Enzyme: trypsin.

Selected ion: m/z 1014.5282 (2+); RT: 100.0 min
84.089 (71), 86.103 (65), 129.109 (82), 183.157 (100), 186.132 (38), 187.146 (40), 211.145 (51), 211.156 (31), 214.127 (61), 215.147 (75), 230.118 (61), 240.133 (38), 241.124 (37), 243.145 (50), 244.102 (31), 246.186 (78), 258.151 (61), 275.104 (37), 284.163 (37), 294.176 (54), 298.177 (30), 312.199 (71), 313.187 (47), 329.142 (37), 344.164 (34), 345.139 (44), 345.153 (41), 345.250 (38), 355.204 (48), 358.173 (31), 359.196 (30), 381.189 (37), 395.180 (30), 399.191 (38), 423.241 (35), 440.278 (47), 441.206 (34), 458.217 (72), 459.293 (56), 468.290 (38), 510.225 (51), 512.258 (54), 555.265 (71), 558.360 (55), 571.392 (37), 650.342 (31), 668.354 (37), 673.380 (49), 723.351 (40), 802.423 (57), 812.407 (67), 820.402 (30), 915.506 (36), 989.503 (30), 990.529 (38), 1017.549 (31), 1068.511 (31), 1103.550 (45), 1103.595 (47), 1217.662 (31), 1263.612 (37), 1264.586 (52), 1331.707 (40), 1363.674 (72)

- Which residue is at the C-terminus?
  The residue is lysine (K).

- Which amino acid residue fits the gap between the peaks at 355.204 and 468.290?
  Gap 113.086: leucine or isoleucine (L/I), residue mass 113.084.

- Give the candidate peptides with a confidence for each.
  KEPITQDLSTLEDVNVVK
P(correct): 99%

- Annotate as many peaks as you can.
  246.186 = y2+, 345.250 = y3+, 459.293 = y4+, 558.360 = y5+, 673.380 = y6+, 802.423 = y7+, 915.506 = y8+, 1103.595 = y10+, 1331.707 = y12+, 258.151 = b2+, 355.204 = b3+, 468.290 = b4+, 812.407 = b7+, 240.133 = b2-H2O+, 241.124 = b2-NH3+, 313.187 = internal VNV, 329.142 = internal DVN, 345.139 = internal TQD, 668.354 = internal PITQDL

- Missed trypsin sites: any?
  1 in total, after K1.

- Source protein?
  Acetyl-coenzyme A synthetase (acsA, O25686, Helicobacter pylori), residues 635 to 652.

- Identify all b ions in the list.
  b2, b3, b4 and b7.

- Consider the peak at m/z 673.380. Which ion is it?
  m/z 673.380 represents y6+, namely the last 6 residues (DVNVVK), charge 1+.